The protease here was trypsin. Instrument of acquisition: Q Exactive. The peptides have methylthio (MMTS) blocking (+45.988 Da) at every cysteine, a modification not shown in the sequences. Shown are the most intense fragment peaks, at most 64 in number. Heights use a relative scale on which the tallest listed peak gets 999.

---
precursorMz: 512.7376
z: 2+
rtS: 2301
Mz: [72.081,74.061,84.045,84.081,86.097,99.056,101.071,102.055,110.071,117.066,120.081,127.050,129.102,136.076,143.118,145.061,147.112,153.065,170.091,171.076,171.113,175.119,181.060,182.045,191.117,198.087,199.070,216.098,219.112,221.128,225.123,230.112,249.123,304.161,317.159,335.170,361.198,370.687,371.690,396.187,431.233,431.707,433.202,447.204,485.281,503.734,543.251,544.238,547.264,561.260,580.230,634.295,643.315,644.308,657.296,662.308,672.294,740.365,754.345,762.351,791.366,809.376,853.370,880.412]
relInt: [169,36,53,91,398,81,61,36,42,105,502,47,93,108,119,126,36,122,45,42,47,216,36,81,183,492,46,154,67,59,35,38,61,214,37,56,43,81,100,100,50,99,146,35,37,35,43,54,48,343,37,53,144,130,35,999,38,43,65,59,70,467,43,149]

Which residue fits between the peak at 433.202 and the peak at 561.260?
The step is 128.058; glutamine (Q) has residue mass 128.059 and matches it.

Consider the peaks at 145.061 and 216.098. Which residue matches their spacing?
The difference is 71.037, which corresponds to alanine (A), residue mass 71.037.

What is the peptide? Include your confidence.
  GSAFTQEER 99%

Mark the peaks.
y1+ 175.119, y2+ 304.161, y3+ 433.202, y4+ 561.260, y5+ 662.308, y6+ 809.376, y7+ 880.412, b2+ 145.061, b3+ 216.098, y4-H2O+ 543.251, y4-NH3+ 544.238, y6-H2O+ 791.366, y6-H2O++ 396.187, y7-H2O++ 431.707, b2-H2O+ 127.050, b3-H2O+ 198.087, a2+ 117.066, parent-H2O++ 503.734, AF-CO internal 191.117, AF internal 219.112, FT-CO internal 221.128, TQ internal 230.112, FT internal 249.123, imm. T 74.061, imm. E-H2O 84.045, imm. Q 101.071, imm. E 102.055, imm. F 120.081

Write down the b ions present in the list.
b2 and b3.